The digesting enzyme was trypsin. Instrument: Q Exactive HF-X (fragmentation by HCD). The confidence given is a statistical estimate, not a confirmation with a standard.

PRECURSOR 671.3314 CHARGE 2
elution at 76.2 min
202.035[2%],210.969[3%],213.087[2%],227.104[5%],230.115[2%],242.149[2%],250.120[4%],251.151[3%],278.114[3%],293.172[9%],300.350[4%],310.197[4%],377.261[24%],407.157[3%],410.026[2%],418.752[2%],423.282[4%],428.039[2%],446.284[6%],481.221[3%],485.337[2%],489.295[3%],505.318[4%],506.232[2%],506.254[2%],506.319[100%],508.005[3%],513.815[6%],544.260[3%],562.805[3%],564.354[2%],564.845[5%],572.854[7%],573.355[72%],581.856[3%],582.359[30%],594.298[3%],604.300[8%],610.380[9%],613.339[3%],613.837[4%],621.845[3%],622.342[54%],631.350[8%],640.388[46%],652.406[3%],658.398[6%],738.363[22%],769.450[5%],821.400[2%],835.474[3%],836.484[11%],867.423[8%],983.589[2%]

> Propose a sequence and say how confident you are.
FR[+6.0201]LT[+79.9663]PPS[+79.9663]PVR[+6.0201] [99%]

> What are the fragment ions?
506.32 (b4-98) | 622.34 (parent-98^2) | 640.39 (y6-98) | 377.26 (y3) | 738.36 (y6) | 293.17 (b2-17) | 867.42 (b7-98) | 604.30 (b4) | 446.28 (y4-98) | 423.28 (b3) | 310.20 (b2) | 544.26 (y4) | 821.40 (y7-98)

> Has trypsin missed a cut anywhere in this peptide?
Zero missed sites.

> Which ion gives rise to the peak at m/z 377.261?
The peak at m/z 377.261 is assigned to y3, which represents the last 3 residues (PVR), charge 1+.

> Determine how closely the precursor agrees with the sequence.
The calculated m/z is 671.3296, so the error is +2.7 ppm.